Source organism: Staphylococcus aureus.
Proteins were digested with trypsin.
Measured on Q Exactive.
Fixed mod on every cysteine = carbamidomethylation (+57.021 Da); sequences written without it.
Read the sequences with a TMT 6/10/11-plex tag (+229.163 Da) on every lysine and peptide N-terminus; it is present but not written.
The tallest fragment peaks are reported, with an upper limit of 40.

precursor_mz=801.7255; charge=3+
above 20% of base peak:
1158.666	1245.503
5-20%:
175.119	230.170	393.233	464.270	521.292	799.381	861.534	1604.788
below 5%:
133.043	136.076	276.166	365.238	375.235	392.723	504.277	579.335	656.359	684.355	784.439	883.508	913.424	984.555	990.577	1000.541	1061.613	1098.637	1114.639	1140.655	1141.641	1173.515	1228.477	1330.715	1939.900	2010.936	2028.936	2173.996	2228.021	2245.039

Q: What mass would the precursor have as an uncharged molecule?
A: By the relation M = (m/z − 1.00728) × 3, M is 2402.155 Da.

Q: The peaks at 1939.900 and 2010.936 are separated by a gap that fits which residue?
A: The two peaks differ by 71.036; this matches alanine (A), residue mass 71.037.

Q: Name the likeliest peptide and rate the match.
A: YAGYDNCGDPAEKEVTR
Match confidence: very high, 99%
Other possibilities: none close

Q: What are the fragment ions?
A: {"175.12": "y1", "276.17": "y2", "375.24": "y3", "504.28": "y4", "861.53": "y5", "990.58": "y6", "1061.61": "y7", "1158.67": "y8", "1330.72": "y10", "1604.79": "y12", "1939.90": "y15", "2010.94": "y16", "393.23": "b1", "464.27": "b2", "521.29": "b3", "684.36": "b4", "799.38": "b5", "913.42": "b6", "1245.50": "b9", "2028.94": "b14", "1140.66": "y8-H2O", "1141.64": "y8-NH3", "1228.48": "b9-NH3", "365.24": "a1", "656.36": "a4", "784.44": "int PAEKE", "883.51": "int PAEKEV", "133.04": "Imm-C(cam)", "136.08": "Imm-Y", "230.17": "tag ion"}

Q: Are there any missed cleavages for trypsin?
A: The enzyme failed to cut after K13, giving a count of 1.